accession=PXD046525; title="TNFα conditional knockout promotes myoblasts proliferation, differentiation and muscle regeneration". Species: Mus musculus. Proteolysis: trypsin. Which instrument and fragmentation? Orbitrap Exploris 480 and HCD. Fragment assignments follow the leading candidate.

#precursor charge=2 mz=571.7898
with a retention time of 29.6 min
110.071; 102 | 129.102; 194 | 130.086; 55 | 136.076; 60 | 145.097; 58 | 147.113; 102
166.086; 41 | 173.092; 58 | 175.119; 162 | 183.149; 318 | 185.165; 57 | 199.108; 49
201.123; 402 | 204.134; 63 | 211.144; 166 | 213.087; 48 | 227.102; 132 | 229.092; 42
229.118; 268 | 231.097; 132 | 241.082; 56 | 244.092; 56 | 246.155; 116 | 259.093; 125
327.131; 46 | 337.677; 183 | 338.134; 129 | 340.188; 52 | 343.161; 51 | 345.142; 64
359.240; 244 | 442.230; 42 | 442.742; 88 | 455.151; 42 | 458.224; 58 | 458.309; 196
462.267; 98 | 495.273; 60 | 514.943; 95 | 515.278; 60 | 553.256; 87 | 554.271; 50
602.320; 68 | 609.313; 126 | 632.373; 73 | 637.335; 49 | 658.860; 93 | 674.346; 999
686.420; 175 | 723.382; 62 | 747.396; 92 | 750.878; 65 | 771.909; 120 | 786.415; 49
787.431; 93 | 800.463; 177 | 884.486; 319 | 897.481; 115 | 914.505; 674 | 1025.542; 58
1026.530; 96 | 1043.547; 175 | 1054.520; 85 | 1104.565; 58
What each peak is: 175.12 -> y1 +R | 462.27 -> y4 +SSL | 674.35 -> y6 +PD | 337.68 -> y6^2+ | 787.43 -> y7 +L | 884.49 -> y8 +P | 442.74 -> y8^2+ | 259.09 -> b2 +EE | 241.08 -> b2-H2O | 338.13 -> b3-H2O | 231.10 -> a2 | 340.19 -> int EPL
Peptide: EEPLPDSSLR (confidence 99%)
Formula: C48H79N13O19 | Calculated monoisotopic mass: 1141.5615 Da | Share of listed intensity explained: 29% | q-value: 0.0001 | Protein's organism: Mus musculus | Neutral mass: 1141.565 Da | Order not shown by the fragments: P5-D6, S7-L9
Likely also present: VENNDLVIAR [z=2] - 229.12 -> b2 | 246.16 -> y2 | 343.16 -> b3 | 359.24 -> y3 | 458.31 -> y4 | 686.42 -> y6 | 800.46 -> y7 | 914.51 -> y8 | 1043.55 -> y9